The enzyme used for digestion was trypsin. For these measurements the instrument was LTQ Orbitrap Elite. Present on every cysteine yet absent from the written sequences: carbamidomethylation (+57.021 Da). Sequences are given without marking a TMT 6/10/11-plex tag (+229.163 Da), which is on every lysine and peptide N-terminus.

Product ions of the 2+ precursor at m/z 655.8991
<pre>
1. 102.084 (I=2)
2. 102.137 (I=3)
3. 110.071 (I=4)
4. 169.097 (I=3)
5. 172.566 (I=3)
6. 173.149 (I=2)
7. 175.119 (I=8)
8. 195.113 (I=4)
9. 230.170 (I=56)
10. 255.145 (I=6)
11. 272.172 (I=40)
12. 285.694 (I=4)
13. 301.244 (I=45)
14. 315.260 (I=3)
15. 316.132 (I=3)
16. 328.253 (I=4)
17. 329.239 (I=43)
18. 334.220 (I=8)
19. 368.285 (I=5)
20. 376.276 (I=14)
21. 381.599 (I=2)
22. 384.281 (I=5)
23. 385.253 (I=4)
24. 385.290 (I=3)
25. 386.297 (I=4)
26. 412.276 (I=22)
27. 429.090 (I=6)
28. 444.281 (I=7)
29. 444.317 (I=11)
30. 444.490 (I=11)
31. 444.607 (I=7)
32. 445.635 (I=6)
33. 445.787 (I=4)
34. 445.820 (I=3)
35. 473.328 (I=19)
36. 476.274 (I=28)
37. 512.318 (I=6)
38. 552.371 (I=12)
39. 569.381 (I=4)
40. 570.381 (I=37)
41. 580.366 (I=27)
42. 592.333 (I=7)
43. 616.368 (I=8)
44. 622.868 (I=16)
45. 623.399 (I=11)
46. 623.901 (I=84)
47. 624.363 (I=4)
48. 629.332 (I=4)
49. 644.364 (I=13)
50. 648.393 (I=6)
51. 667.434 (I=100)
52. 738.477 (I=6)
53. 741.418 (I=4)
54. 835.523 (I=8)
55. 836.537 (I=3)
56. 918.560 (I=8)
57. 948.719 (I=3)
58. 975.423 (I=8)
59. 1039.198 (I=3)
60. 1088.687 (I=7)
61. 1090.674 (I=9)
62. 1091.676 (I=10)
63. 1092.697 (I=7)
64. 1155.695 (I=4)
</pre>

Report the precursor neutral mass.
1309.784 Da = 2 × (m/z − 1.00728).

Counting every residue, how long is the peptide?
Residues: 8.

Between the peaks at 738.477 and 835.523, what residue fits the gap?
The peaks are 97.046 apart, matching proline (P) with residue mass 97.053.

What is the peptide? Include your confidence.
1. VM[Oxidation]PAPPPK: 99%

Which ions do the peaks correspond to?
- tag ion, 230.170
- a1, 301.244
- internal-M[Oxidation]PA, 316.132
- b1, 329.239
- y4²⁺, 334.220
- y1, 376.276
- b2-CH4SO, 412.276
- y2, 473.328
- b2, 476.274
- y3-H2O, 552.371
- y3, 570.381
- b4-CH4SO, 580.366
- a4, 616.368
- prec-CH4SO²⁺, 623.901
- b4, 644.364
- y4, 667.434
- y5, 738.477
- b5, 741.418
- y6, 835.523
- y7-CH4SO, 918.560

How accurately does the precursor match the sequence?
Expected m/z 655.8990; deviation +0.2 ppm.

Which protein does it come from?
Eukaryotic translation initiation factor 4B (Eif4b, Q5RKG9), residues 473 to 480.

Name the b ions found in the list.
b1, b2, b4 and b5.